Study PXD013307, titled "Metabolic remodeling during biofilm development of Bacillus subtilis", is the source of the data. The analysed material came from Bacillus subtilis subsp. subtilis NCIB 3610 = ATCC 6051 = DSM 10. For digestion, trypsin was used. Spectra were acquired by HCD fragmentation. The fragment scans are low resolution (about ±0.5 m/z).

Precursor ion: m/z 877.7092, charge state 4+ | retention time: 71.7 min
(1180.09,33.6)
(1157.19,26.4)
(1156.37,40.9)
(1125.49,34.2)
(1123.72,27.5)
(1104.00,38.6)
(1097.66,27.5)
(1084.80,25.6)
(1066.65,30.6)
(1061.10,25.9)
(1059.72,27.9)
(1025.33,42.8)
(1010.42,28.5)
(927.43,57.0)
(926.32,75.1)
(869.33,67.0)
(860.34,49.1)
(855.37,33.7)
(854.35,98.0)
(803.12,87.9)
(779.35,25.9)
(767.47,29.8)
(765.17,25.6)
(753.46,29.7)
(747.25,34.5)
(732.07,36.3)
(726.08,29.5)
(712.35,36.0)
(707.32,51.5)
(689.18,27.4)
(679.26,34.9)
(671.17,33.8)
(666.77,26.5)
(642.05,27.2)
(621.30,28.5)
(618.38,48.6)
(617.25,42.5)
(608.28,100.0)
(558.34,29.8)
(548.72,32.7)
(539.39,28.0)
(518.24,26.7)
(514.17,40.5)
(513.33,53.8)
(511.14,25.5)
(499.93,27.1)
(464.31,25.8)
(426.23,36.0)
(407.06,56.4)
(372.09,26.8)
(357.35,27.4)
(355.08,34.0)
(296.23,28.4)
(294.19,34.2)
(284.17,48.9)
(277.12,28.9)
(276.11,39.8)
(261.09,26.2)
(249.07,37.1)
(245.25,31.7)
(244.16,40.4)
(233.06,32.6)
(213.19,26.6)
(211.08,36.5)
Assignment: LPVVNFAAGGVATPADAALMM(+15.99)QLGADGVFVGSGIFK (prob. 0.45); or LPVVNFAAGGVATPADAALM(+15.99)MQLGADGVFVGSGIFK (prob. 0.45)
The site of the modification is ambiguous.
Source protein: Pyridoxal 5'-phosphate synthase subunit PdxS (pdxS, P37527)
Organism: Bacillus subtilis
Neutral mass: 3506.808 Da
Peak identities for the leading candidate: 608.28 y6; 854.35 y8; 926.32 b10; 869.33 b9; 927.43 b10 M+1; 407.06 y3; 707.32 y7; 1025.33 b11; 1156.37 b24^2+ or y23^2+; 276.11 y2-H2O or y5^2+; 211.08 b2; 1125.49 y11; 294.19 y2; 855.37 y8 M+1; 1010.42 y10; 689.18 y7-H2O; 464.31 y4